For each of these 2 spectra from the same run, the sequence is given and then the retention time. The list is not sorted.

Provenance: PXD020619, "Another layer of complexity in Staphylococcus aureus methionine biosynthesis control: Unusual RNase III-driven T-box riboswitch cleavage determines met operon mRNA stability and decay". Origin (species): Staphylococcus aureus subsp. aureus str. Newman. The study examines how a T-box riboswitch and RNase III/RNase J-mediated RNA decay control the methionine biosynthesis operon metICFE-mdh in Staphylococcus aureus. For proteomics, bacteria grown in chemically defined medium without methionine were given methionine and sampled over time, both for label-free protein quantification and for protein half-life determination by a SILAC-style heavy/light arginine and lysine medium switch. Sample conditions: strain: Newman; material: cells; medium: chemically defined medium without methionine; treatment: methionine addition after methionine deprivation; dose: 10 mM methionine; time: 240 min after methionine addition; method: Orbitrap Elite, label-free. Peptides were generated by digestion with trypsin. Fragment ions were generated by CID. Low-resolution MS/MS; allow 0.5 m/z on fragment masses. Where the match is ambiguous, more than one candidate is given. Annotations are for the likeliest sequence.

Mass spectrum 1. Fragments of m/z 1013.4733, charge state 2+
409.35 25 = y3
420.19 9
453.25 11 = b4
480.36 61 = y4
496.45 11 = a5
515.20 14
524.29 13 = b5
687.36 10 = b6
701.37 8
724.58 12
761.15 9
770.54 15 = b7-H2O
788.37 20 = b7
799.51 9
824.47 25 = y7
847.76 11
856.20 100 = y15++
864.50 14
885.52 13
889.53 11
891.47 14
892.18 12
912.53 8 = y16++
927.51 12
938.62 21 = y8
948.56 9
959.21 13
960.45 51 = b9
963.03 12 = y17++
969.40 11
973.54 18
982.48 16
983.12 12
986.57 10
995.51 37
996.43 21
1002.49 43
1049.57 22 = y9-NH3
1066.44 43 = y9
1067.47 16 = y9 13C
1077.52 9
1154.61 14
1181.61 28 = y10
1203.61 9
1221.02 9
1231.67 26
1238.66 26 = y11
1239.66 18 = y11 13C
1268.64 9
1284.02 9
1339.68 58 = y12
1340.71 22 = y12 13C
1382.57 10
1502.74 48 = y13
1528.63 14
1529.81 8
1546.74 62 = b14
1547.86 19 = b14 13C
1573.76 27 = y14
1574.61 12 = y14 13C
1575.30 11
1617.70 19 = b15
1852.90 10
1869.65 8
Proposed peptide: TTIHAYTGDQNTQDAPHR, 0.99
Recorded at 20.1 min

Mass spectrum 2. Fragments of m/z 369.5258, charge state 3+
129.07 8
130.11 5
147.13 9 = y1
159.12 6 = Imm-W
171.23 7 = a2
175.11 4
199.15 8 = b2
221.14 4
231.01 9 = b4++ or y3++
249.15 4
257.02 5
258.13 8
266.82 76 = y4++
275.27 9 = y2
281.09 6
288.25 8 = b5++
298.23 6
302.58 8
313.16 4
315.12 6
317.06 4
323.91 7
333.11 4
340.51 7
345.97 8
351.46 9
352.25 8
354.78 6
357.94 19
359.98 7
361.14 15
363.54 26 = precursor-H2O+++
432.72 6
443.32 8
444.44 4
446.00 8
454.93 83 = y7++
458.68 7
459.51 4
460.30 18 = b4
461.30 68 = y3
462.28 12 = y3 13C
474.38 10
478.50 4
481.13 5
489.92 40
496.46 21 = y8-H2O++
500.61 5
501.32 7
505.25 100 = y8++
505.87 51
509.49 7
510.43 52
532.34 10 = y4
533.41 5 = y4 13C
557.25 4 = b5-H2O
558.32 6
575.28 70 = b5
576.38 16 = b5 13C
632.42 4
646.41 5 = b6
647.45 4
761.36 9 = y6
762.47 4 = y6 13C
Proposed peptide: PTFNDAWKK, 0.99
Recorded at 32.8 min